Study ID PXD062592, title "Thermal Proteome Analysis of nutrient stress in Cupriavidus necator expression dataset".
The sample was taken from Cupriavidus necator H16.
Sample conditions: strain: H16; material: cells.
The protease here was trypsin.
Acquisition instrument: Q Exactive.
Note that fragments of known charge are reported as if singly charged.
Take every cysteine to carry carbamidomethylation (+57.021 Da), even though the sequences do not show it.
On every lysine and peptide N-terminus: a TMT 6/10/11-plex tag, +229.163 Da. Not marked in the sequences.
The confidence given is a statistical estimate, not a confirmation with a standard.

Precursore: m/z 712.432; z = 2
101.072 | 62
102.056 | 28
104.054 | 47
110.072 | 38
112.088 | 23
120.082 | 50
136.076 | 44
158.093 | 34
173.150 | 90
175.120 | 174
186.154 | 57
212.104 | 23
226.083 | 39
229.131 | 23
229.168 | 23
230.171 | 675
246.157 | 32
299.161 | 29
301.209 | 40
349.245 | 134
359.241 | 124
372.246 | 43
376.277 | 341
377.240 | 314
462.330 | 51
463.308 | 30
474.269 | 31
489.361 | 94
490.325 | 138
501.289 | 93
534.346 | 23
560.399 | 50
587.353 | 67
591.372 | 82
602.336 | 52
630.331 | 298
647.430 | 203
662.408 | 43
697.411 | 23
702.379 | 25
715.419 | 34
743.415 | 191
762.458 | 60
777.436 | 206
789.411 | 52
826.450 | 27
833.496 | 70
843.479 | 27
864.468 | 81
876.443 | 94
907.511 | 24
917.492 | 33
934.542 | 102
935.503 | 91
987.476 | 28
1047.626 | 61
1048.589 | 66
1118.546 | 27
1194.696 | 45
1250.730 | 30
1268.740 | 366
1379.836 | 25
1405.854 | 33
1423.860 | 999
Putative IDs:
1. FITADSAIK	firm
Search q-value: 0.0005
Observed mass: 1422.849 Da
Marked peaks: 120.082 Imm-F | 230.171 intact tag | 349.245 a1 | 376.277 y1 | 377.240 b1 | 462.330 a2 | 489.361 y2 | 490.325 b2 | 560.399 y3 | 591.372 b3 | 647.430 y4 | 662.408 b4 | 762.458 y5 | 777.436 b5 | 833.496 y6 | 864.468 b6 | 907.511 a7 | 917.492 b7-H2O | 934.542 y7 | 935.503 b7 | 1047.626 y8 | 1048.589 b8 | 1423.860 parent